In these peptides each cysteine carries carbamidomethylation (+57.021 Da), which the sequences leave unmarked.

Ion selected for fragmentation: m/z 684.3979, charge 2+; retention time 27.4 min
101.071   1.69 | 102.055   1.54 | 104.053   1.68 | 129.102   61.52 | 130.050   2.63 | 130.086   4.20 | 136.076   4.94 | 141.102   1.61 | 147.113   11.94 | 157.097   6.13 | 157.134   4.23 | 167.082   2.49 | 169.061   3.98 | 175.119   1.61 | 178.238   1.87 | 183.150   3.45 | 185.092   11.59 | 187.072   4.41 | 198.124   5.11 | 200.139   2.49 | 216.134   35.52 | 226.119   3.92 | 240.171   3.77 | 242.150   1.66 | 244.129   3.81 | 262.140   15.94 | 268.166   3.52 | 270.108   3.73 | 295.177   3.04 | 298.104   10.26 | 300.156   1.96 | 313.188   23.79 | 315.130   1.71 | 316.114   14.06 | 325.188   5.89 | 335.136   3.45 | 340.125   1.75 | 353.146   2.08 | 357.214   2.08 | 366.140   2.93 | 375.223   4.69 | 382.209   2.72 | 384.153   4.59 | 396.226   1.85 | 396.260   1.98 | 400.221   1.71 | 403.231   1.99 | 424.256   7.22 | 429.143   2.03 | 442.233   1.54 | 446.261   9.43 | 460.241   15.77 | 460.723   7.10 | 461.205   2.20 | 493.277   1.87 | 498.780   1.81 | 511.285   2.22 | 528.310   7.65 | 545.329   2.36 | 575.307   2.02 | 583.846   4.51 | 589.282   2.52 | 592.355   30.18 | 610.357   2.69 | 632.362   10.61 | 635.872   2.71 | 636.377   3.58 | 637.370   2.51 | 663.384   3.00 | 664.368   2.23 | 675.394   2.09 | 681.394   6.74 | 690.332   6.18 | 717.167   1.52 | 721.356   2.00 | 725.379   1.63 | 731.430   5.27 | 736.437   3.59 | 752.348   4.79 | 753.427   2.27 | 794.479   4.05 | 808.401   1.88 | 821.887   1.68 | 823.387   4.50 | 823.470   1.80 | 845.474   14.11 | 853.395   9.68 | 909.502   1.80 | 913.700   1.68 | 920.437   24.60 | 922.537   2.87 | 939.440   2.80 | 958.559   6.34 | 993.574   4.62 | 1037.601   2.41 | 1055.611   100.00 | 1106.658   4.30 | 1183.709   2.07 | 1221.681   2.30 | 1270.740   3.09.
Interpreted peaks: y1 (147.113), y2 (262.140), y3 (375.223), y4 (446.261), y5 (545.329), y6 (632.362), y7 (731.430), y8 (845.474), y9 (958.559), y10 (1055.611), y10^2 (528.310), y11 (1183.709), y11^2 (592.355), y12 (1270.740), y12^2 (635.872), b2 (185.092), b3 (313.188), b6 (637.370), b7 (736.437), b8 (823.470), b9 (922.537), b10 (993.574), b11 (1106.658), b12 (1221.681), y1-18 (129.102), y1-17 (130.086), y2-18 (244.129), y3-18 (357.214), y10-18 (1037.601), y11-17^2 (583.846), b2-18 (167.082), b3-18 (295.177), b8-18^2 (403.231), a2 (157.097), precursor-18^2 (675.394), internal SK-18 (198.124), internal SK (216.134), internal AID (300.156), internal PIN (325.188), internal NVSV (400.221), internal PINV (424.256), internal PINVS (511.285), internal PINVSV (610.357), y12^2 isotope (636.377)
Putative peptide: PSKPINVSVAIDK 0.99
Elemental formula: C61H106N16O19; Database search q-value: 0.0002; Termini: one end was not made by the enzyme; Order not fixed by the main ion series: none

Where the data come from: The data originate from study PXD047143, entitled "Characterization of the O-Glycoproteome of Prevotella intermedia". Sample origin: Prevotella intermedia ATCC 25611 = DSM 20706. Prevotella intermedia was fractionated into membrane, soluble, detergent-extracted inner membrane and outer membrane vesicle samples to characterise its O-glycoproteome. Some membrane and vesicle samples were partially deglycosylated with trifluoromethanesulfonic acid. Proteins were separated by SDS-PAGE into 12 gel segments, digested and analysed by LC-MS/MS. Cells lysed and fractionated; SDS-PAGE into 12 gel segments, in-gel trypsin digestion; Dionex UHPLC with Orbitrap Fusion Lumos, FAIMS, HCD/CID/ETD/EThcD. Recorded for this sample: strain: ATCC 25611. Proteolysis: trypsin. Tandem mass spectra were obtained on Orbitrap Fusion Lumos.